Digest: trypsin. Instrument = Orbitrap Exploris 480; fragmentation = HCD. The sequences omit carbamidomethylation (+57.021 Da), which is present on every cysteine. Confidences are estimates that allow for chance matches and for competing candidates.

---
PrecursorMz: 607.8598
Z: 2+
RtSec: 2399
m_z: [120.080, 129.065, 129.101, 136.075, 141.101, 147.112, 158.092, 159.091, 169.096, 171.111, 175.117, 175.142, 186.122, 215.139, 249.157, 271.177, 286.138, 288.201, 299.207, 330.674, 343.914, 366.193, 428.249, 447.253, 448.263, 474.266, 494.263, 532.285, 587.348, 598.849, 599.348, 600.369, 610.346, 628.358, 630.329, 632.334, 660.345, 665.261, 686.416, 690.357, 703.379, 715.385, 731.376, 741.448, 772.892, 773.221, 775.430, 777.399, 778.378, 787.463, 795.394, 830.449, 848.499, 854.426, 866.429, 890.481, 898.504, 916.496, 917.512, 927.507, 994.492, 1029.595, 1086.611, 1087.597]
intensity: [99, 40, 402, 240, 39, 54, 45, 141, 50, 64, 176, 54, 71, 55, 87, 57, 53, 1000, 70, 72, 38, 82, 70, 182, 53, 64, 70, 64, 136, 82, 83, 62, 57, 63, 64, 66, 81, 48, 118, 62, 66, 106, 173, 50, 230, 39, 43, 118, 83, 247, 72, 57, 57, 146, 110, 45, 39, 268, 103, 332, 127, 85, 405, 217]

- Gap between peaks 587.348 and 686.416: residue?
  Observed difference: 99.068. Matching residue: valine (V). Residue mass: 99.068.

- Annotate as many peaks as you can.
    288.201 y2
  1086.611 y10
  927.507 b9
  916.496 y8
  787.463 y7
  175.117 y1
  587.348 y5
  686.416 y6
  1029.595 y9
  599.348 parent-NH3++
  598.849 parent-H2O++
  186.122 b2
  299.207 b3
  428.249 b4
  171.111 int. GI
  474.266 y4
  628.358 b6
  600.369 a6
  271.177 y2-NH3
  610.346 b6-H2O
  169.096 b2-NH3
  741.448 b7
  158.092 y1-NH3
  898.504 y8-H2O

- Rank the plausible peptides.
  #1 KGIETVLADLR (confidence 99%)